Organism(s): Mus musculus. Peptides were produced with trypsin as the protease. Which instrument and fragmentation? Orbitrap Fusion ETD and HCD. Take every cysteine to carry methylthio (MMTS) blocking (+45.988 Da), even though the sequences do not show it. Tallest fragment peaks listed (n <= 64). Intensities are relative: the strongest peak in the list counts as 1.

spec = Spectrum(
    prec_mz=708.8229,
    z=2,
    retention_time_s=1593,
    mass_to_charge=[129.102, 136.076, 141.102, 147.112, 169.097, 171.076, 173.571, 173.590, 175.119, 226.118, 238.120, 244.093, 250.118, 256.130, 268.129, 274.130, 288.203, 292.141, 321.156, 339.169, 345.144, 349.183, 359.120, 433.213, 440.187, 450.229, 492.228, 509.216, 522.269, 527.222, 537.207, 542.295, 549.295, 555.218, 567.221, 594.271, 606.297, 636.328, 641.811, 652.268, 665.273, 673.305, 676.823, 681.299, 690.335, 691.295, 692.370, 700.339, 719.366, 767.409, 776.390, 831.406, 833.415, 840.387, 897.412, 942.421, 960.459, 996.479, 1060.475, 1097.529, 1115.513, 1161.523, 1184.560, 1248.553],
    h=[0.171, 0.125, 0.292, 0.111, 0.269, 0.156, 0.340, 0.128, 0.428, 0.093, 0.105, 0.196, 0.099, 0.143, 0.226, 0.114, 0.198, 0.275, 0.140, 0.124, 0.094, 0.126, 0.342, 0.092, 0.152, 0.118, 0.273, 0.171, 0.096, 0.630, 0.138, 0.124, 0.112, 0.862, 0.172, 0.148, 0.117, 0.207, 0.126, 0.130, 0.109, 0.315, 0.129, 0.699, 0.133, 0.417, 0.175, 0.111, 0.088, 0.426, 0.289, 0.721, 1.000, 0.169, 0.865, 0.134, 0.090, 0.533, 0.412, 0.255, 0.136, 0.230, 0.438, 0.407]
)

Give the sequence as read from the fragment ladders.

Given a precursor m/z of 708.8229 and a charge of 2+, the neutral mass equals 1415.631 Da.

y series from the C-terminal end, starting value H2O + H+ (19.018):
y1 175.119: +156.101 = R
y3 349.183: +174.064 = a mass that would fit S + S
y4 450.229: +101.046 = T
y5 549.295: +99.066 = V
y6 636.328: +87.033 = S
y8 840.387: +204.059 = a gap that fits G + M(+15.99) (order open)
y9 897.412: +57.025 = G
y10 1060.475: +163.063 = Y
y11 1161.523: +101.048 = T
y12 1248.553: +87.030 = S
Between the last y ion and the whole peptide (MH+): 168.09 = a gap that fits A + P (order open)

b series, read from the N-terminus, beginning at a proton (1.007):
b2 169.097: +168.090 = a gap that fits A + P (order open)
b3 256.130: +87.033 = S

These singly charged ions give only part of the sequence: [168.090 Da]STYG[204.059 Da]SVT[174.064 Da]R.

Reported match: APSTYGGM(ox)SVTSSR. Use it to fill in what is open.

168.090 = AP (calculated 168.090)
204.059 = GM(ox) (calculated 204.057)
174.064 = SS (calculated 174.064)
Its calculated mass is 1415.635 Da, and the precursor gives 1415.631.

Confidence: 0.99
Assignments: 136.076: immonium Y; 141.102: a2; 169.097: b2; 175.119: y1; 238.120: b3-H2O; 256.130: b3; 339.169: b4-H2O; 349.183: y3; 433.213: y4-NH3; 450.229: y4; 549.295: y5; 636.328: y6; 673.305: y13^2; 676.823: precursor-CH4SO^2; 719.366: y7-CH4SO; 776.390: y8-CH4SO; 833.415: y9-CH4SO; 840.387: y8; 897.412: y9; 996.479: y10-CH4SO; 1060.475: y10; 1161.523: y11; 1184.560: y12-CH4SO; 1248.553: y12